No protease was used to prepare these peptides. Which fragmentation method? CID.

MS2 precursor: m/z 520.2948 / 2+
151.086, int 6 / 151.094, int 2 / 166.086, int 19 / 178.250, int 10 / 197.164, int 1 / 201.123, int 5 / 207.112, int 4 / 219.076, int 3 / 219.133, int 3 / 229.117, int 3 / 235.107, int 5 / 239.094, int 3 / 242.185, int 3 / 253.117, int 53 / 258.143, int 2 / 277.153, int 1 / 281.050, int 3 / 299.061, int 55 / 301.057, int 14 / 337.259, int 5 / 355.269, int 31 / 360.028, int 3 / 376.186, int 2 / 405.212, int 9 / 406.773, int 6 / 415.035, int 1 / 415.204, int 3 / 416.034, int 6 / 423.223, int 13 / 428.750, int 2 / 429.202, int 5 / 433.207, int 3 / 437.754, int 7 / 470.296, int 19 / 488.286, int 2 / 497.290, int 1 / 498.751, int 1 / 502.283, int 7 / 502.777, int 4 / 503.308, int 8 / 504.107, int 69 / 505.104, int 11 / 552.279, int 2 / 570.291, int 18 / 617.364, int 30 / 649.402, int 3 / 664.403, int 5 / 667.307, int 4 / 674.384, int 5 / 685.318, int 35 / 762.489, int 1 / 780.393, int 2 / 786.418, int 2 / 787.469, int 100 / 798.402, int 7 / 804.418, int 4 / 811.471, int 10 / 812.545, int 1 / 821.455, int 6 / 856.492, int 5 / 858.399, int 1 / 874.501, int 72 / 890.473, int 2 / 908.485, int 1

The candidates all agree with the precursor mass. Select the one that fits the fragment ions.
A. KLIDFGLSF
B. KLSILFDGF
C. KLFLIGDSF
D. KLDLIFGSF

A, which is KLIDFGLSF. b and y ions matched to peaks: 14 for A, 5 for B, 7 for C and 9 for D.

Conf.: 99%
Fragment assignments: 166.086 is y1; 201.123 is int. LS; 229.117 is int. ID; 235.107 is y2-H2O; 242.185 is b2; 253.117 is y2; 258.143 is int. GLS; 337.259 is b3-H2O; 355.269 is b3; 376.186 is int. IDF; 405.212 is y4-H2O; 423.223 is y4; 428.750 is b8-H2O²⁺; 433.207 is int. IDFG; 437.754 is b8²⁺; 470.296 is b4; 552.279 is y5-H2O; 570.291 is y5; 617.364 is b5; 667.307 is y6-H2O; 674.384 is b6; 685.318 is y6; 780.393 is y7-H2O; 787.469 is b7; 798.402 is y7; 856.492 is b8-H2O; 874.501 is b8